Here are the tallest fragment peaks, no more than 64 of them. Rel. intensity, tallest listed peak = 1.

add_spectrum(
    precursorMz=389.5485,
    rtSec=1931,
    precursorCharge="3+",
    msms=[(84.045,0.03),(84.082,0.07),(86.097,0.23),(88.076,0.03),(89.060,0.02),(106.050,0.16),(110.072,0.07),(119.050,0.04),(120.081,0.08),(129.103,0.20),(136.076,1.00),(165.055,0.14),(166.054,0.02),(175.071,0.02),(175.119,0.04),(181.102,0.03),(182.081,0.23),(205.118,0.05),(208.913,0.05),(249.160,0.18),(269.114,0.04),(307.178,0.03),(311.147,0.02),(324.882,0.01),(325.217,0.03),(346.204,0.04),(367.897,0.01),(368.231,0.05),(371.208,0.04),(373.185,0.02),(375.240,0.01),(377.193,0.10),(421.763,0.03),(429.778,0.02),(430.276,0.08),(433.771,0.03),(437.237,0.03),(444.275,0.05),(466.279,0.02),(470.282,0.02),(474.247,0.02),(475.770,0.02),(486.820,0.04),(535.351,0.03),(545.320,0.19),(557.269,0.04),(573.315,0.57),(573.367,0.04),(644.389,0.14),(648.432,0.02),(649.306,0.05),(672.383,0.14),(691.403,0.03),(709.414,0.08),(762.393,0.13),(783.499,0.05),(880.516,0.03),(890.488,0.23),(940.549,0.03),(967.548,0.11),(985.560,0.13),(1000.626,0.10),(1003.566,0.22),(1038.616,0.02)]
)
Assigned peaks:
imm. Y: 136.076
y7+: 890.488
imm. L/I: 86.097
y1+: 182.081
y8+: 1003.566
a2+: 249.160
b8+: 985.560
y6+: 762.393
b8-H2O+: 967.548
imm. H: 110.072
imm. K-NH3: 84.082
y5+: 649.306
y2+: 269.114
y7-NH3++: 437.237
b7-H2O+: 880.516
int KIRH: 535.351
int SS: 175.071
y6-NH3++: 373.185
Candidates:
* YLKIRHSSY	high
Elemental formula: C54H83N15O14 | Calculated monoisotopic mass: 1165.6244 Da | Mass error: -0.6 ppm | Matched intensity: 48% | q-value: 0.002 | Neutral mass: 1165.624 Da | Order not shown by the fragments: R5-S7

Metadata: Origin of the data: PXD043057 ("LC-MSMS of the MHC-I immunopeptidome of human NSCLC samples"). This one is from Homo sapiens. Experimental condition: material: lung tumor tissue; clinical group: non-small cell lung carcinoma; extract: MHC class I immunoprecipitation (W6/32), eluted peptides. Note that the peptides were measured with no protease digestion. The instrument was orbitrap.